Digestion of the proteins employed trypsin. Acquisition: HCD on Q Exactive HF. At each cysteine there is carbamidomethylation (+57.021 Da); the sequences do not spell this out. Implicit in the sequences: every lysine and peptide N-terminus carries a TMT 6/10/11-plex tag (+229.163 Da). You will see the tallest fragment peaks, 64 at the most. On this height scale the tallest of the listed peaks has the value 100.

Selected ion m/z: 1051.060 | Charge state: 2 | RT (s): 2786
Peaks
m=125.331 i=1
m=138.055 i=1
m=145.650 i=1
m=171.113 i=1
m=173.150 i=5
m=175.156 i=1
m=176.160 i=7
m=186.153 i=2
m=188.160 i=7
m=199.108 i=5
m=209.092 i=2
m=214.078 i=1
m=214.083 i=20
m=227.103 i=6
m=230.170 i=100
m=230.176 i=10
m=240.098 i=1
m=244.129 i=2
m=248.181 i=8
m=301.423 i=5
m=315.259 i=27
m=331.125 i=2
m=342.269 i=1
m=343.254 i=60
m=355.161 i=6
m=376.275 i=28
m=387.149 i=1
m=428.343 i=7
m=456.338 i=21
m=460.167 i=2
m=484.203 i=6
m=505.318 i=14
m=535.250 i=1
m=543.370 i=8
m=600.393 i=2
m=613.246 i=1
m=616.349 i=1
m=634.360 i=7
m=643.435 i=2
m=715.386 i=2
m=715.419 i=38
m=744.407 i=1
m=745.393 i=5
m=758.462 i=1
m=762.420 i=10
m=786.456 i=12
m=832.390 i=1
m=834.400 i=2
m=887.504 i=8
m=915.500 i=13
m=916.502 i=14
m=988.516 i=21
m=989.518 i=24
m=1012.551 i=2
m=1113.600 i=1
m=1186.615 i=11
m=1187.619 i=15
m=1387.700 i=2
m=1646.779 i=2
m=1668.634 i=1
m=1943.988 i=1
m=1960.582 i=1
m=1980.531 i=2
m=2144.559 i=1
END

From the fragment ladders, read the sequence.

The precursor at m/z 1051.060 with charge 2+ has a neutral mass of 2100.105 Da.

Beginning at water plus a proton (19.018), read the y ions from the C-terminus:
y1 376.275: +357.257 = K(+229.16)
y2 505.318: +129.043 = E
y3 634.360: +129.042 = E
y4 762.420: +128.060 = Q
y6 988.516: +226.096 = a gap that fits E + P (order open)
y8 1186.615: +198.099 = a gap that fits P + T (order open)
Spacing between the final y ion and MH+: 914.50 = unidentified residues

We read the b series from the N-terminus, starting from a proton (1.007):
b1 343.254: +342.247 = L/I with the terminal +229.16
b2 456.338: +113.084 = L/I
b3 543.370: +87.032 = S
b4 600.393: +57.023 = G
b5 715.419: +115.026 = D
b6 786.456: +71.037 = A
b7 915.500: +129.044 = E
b8 1012.551: +97.051 = P
b9 1113.600: +101.049 = T

So far the sequence reads LLSGDAEPT<226.096>QEEK, with masses in place of the unread parts. L stands for leucine or isoleucine, which have the same mass.

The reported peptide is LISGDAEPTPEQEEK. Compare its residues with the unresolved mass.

Gap 226.096 -> PE (226.095)
The peptide's calculated mass is 2100.099 Da.

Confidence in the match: very high, 99%
Fragment assignments: 376.275 y1, 505.318 y2, 634.360 y3, 762.420 y4, 988.516 y6, 1186.615 y8, 343.254 b1, 456.338 b2, 543.370 b3, 600.393 b4, 715.419 b5, 786.456 b6, 915.500 b7, 1012.551 b8, 1113.600 b9, 616.349 y3-18, 744.407 y4-18, 745.393 y4-17, 315.259 a1, 428.343 a2, 758.462 a6, 887.504 a7, 171.113 int(PT-28), 199.108 int(PT), 209.092 int(EP-18), 227.103 int(EP), 331.125 int(SGDA), 355.161 int(PEQ), 387.149 int(EQE), 484.203 int(PEQE), 613.246 int(PEQEE), 230.170 whole tag, 916.502 b7 13C, 989.518 y6 13C, 1187.619 y8 13C